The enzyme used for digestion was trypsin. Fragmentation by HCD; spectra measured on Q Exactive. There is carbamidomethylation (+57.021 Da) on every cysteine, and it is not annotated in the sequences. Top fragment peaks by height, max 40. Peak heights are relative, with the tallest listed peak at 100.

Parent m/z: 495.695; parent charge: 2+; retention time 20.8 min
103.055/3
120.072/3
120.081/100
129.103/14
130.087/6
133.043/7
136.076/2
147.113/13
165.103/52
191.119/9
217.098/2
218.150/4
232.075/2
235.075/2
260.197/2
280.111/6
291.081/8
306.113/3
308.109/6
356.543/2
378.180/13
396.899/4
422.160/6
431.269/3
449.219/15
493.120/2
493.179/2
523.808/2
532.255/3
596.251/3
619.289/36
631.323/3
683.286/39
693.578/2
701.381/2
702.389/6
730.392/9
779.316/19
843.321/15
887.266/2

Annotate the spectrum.
y1 +K 147.113, y2 +A 218.150, y3 +C 378.180, y4 +A 449.219, y5 +M[Oxidation] 596.251, y6 +S 683.286, y7 +C 843.321, y7 2+ 422.160, b2 +FC 308.109, y1-H2O 129.103, y1-NH3 130.087, y5-CH4SO 532.255, y6-CH4SO 619.289, y7-CH4SO 779.316, a2 280.111, internal-AC 232.075, internal-SM[Oxidation] 235.075, internal-SM[Oxidation]A 306.113, F immonium 120.081, C(cam) immonium 133.043

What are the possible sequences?
- FCSM[Oxidation]ACAK (99%)

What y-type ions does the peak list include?
y1, y2, y3, y4, y5, y6 and y7.